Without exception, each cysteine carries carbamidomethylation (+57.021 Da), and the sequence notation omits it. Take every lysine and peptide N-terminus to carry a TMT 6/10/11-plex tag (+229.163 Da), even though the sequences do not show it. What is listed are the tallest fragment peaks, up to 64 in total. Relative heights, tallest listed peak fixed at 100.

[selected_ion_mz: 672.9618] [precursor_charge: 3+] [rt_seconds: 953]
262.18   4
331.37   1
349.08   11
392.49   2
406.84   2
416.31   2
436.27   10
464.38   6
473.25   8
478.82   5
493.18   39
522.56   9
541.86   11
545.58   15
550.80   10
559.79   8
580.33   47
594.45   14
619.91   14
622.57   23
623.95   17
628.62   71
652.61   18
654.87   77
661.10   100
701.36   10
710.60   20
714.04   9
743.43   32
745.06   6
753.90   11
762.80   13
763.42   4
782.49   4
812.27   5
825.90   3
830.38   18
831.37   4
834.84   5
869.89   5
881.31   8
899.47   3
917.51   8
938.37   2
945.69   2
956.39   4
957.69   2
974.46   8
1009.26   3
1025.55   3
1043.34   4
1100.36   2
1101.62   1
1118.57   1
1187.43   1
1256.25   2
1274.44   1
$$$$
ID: TLS[Phospho]GSGSGSGSSYSGSSSR (0.50); alternatively TLSGS[Phospho]GSGSGSSYSGSSSR (0.40)
Too few site-determining ions to place the modification firmly.
Source protein: Zinc finger CCCH domain-containing protein 18 (ZC3H18, Q86VM9)
Location: 683-701
Species: Homo sapiens
Ions assigned (first sequence):
mz,ion
628.62,b12-H2O^2
580.33,y6
493.18,y5
743.43,y7
710.60,b13-H2O^2
830.38,y8
545.58,b11-H3PO4^2
594.45,b11^2 or y13-H2O^2
762.80,b14^2
541.86,b10-H2O^2
753.90,b14-H2O^2
349.08,y3
550.80,b10^2 or y12-H2O^2
436.27,y4
714.04,b14-H3PO4^2
522.56,b9^2 or y11-H2O^2
559.79,y12^2
917.51,y9
881.31,b7-H2O
974.46,y10
473.25,b9-H3PO4^2
956.39,b8
262.18,y2
831.37,y8+i
782.49,b15-H2O^2
825.90,b16-H2O^2
899.47,b7
1025.55,b9-H2O
416.31,a2
945.69,b9-H3PO4
1118.57,y12

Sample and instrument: The sample is from Homo sapiens. Sample details: strain: ALL-5 primary acute lymphoblastic leukemia cells; material: cells (G1 phase, elutriated); health: acute lymphoblastic leukemia; medium: Iscove's Modified Dulbecco's Medium with supplements; extract: phosphopeptide enriched (TiO2 and Fe-NTA). Digested with trypsin. Spectra from Orbitrap Fusion Lumos. Expect fragment mass errors of up to 0.5 m/z.